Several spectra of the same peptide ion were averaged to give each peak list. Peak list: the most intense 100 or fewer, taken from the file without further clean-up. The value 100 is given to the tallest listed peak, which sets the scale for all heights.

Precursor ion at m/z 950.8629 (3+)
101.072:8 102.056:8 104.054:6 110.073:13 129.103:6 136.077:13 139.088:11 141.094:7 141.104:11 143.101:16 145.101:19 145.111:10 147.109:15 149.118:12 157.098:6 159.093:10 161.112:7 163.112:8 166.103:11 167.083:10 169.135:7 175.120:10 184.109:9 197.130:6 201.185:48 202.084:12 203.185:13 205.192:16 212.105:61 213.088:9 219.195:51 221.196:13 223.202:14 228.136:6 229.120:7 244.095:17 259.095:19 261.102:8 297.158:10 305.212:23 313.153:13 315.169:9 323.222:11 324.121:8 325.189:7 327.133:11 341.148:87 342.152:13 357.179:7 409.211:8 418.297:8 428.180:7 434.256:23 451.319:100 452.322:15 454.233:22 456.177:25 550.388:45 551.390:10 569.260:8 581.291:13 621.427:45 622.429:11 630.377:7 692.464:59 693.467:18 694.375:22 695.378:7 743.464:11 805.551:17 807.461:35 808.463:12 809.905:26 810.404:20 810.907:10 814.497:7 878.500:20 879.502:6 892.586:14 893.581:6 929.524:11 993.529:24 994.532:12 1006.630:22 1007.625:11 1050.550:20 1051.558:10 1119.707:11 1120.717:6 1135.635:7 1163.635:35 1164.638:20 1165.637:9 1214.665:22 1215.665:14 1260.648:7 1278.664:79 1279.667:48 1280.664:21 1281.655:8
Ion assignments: 102.056 immonium E, 104.054 immonium M, 244.095 internal-ADG, 297.158 internal-LNS-H2O, 305.212 intact tag, 315.169 internal-LNS, 327.133 internal-DPN, 341.148 internal-PNE, 342.152 internal-PNE 13C, 357.179 internal-NEL, 434.256 b1, 451.319 y1, 452.322 y1 13C, 454.233 internal-PNEL, 456.177 internal-DPNE, 550.388 y2, 551.390 y2 13C, 581.291 b2, 621.427 y3, 622.429 y3 13C, 630.377 b3-CH4SO, 692.464 y4, 693.467 y4 13C, 694.375 b3, 695.378 b3 13C, 743.464 b4-CH4SO, 805.551 y5, 807.461 b4, 808.463 b4 13C, 814.497 b5-CH4SO, 878.500 b5, 879.502 b5 13C, 892.586 y6, 893.581 y6 13C, 929.524 y15 2+, 993.529 b6, 994.532 b6 13C, 1006.630 y7, 1007.625 y7 13C, 1050.550 b7, 1051.558 b7 13C, 1119.707 y8, 1120.717 y8 13C, 1135.635 a8, 1163.635 b8, 1164.638 b8 13C, 1165.637 b8 13C2, 1214.665 b9-CH4SO, 1215.665 b9-CH4SO 13C, 1260.648 b9-H2O, 1278.664 b9, 1279.667 b9 13C, 1280.664 b9 13C2, 1281.655 b9 13C3
Peptide call: [iTRAQ8plex]-EM[Oxidation]LIADGIDPNELLNSLAAVK[iTRAQ8plex]
Match probability: 0.99
Theoretical neutral mass: 2849.5670 Da
Intensity explained: 65%
Order not fixed by the main ion series: P10-L13

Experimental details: Sampled organism(s): Escherichia coli. The experiment used HCD for fragmentation.